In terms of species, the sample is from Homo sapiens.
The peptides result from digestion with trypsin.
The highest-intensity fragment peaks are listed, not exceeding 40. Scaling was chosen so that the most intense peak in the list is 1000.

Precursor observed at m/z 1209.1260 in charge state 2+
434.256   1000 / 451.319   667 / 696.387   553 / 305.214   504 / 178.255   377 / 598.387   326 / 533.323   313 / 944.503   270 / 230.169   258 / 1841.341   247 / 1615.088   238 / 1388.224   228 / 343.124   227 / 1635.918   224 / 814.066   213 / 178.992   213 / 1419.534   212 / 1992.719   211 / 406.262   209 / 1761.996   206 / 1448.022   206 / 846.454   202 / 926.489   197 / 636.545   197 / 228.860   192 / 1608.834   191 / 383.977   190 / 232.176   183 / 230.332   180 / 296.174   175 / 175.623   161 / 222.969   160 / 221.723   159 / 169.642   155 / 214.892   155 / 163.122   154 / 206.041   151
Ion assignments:
451.319,y1+ +K[TMTpro]
598.387,y2+ +F
434.256,b1+ +[TMTpro]-E
533.323,b2+ +V
696.387,b3+ +Y
944.503,b5+ +TF
926.489,b5-H2O+
406.262,a1+
343.124,int P[Oxidation]ND
305.214,tag ion
Candidates:
#1 [TMTpro]-EVYTFASEP[Oxidation]NDVFFK[TMTpro] 0.35
Neutral mass: 2416.237 Da